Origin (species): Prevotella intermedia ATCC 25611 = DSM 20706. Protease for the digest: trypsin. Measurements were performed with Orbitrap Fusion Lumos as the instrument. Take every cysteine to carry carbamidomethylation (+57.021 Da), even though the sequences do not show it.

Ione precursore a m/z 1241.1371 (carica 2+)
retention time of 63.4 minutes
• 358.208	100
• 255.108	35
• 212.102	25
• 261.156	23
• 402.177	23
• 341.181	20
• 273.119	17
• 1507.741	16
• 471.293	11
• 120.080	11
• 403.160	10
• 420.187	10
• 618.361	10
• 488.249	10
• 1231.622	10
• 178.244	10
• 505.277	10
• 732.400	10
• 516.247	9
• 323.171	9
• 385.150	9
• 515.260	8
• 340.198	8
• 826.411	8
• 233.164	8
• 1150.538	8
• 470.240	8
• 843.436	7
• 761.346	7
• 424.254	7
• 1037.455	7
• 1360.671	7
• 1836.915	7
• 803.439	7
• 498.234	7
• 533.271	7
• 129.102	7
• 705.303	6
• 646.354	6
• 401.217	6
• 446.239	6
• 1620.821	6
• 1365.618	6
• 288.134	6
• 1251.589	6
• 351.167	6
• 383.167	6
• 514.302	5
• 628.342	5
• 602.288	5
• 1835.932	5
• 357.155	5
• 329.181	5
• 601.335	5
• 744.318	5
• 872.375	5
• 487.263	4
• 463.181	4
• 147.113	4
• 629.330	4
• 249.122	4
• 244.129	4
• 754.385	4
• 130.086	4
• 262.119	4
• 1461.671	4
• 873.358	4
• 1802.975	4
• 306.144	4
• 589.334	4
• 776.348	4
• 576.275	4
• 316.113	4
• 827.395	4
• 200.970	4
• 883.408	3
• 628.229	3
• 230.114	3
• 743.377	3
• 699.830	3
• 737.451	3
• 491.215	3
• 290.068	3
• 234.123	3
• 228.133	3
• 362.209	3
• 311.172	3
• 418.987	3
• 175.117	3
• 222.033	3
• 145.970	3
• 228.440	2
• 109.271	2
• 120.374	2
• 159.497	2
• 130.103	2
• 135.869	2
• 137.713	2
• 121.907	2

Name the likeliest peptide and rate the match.
NGTFLLNTIFEGEELANFIPNK (prob. 99%)

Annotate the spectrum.
147.113 → y1 +K
261.156 → y2 +N
358.208 → y3 +P
471.293 → y4 +I
618.361 → y5 +F
732.400 → y6 +N
803.439 → y7 +A
1231.622 → y11
1360.671 → y12 +E
1507.741 → y13 +F
1620.821 → y14 +I
273.119 → b3 +NGT
420.187 → b4 +F
533.271 → b5 +L
646.354 → b6 +L
129.102 → y1-H2O
130.086 → y1-NH3
244.129 → y2-NH3
340.198 → y3-H2O
341.181 → y3-NH3
601.335 → y5-NH3
255.108 → b3-H2O
402.177 → b4-H2O
403.160 → b4-NH3
515.260 → b5-H2O
516.247 → b5-NH3
628.342 → b6-H2O
629.330 → b6-NH3
743.377 → b7-NH3
843.436 → b8-H2O
505.277 → a5
212.102 → int PN
228.133 → int LN
234.123 → int NF-CO
249.122 → int TF
262.119 → int NF
288.134 → int GTF-H2O
306.144 → int GTF
311.172 → int LNT-H2O
316.113 → int EGE
329.181 → int LNT
362.209 → int TFL
446.239 → int LANF
463.181 → int FEGE
120.080 → F immonium

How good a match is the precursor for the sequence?
The calculated m/z equals 1241.1366; accordingly, the error equals +0.4 ppm.

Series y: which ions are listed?
y1, y2, y3, y4, y5, y6, y7, y11, y12, y13 and y14.

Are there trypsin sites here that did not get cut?
None present.

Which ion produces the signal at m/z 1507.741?
You are looking at y13 at m/z 1507.741, which corresponds to the last 13 residues (FEGEELANFIPNK), charge 1+.